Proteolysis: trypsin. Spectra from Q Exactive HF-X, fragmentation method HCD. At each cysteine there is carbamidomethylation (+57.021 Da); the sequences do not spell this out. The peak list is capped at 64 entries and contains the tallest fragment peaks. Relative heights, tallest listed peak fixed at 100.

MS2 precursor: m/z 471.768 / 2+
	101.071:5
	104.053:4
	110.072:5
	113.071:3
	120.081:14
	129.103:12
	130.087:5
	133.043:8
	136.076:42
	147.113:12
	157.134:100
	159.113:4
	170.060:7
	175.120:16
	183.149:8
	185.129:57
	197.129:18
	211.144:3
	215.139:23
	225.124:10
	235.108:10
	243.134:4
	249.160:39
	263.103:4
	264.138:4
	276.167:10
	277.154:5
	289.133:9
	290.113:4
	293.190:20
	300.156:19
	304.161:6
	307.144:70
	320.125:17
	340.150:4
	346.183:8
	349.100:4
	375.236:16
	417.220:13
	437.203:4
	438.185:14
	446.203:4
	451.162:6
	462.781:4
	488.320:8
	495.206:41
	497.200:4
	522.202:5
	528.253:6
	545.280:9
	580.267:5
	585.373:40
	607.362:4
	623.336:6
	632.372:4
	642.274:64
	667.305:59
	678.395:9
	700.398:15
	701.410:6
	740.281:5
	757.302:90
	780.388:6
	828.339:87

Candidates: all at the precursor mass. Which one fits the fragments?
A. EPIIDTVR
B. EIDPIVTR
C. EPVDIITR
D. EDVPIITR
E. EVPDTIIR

Which one? B, EIDPIVTR. b and y ion matches: 2 for A, 8 for B, 2 for C, 2 for D and 1 for E.

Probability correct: 0.99
Peak identities:
y1: 175.120
a2: 215.139
b2-H2O: 225.124
b2: 243.134
y2: 276.167
y5++: 293.190
b3-H2O: 340.150
y3: 375.236
b4-H2O: 437.203
y4: 488.320
y5: 585.373
y6: 700.398
Likely co-fragmented peptide: IADFGMCK (2+), giving y1 147.113, b2 185.129, b3 300.156, y2 307.144, y3 438.185, y4 495.206, y5 642.274, y6 757.302, y7 828.339